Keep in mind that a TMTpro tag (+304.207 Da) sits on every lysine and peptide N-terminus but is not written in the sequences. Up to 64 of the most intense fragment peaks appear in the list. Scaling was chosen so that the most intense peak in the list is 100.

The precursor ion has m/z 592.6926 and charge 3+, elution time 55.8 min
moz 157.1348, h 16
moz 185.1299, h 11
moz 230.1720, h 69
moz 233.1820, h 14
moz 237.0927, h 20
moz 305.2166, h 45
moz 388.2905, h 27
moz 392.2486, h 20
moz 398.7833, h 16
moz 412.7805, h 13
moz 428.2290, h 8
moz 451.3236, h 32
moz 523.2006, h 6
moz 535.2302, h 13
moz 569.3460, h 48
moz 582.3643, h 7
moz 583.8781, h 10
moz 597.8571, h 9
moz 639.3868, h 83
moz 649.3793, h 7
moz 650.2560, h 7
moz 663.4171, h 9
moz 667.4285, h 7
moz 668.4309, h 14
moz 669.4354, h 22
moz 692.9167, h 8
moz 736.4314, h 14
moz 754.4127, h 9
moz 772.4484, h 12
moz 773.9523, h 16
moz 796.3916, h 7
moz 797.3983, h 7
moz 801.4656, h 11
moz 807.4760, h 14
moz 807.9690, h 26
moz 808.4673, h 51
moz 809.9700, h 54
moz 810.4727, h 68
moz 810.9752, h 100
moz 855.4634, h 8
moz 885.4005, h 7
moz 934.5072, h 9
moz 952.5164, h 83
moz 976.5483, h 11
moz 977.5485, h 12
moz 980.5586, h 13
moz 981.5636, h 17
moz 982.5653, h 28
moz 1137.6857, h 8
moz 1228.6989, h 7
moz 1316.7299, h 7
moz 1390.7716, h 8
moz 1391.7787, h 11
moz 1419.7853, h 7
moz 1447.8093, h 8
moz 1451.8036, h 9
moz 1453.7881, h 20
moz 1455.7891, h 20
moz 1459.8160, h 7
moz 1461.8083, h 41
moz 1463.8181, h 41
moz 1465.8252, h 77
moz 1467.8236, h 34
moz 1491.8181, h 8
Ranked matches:
  SKPTDGMK (secure)
Calculated monoisotopic mass: 1775.0433 Da
Intensity explained: 27%
Cleavages seen: 7 of 7
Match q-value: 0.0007
Source protein: Kynurenine--oxoglutarate transaminase 3 (Kyat3, Q71RI9)
Taxon: Mus musculus
Residues the ladder does not order: none
Peaks accounted for: tag ion (305.22); b1 (392.25); b2^2 (412.78); y1 (451.32); b5^2 (569.35); y2 (582.36); b6^2 (597.86); y3 (639.39); y7^2 (692.92); y4 (754.41); y5 (855.46); y6-H2O (934.51); y6 (952.52); b5 (1137.69)

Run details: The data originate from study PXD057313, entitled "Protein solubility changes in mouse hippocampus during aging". Species sampled: Mus musculus. Experimental condition: run type: fraction series; material: hippocampus; fraction: 8. enzyme=trypsin. Mass spectrometer Orbitrap Exploris 480, fragmentation HCD.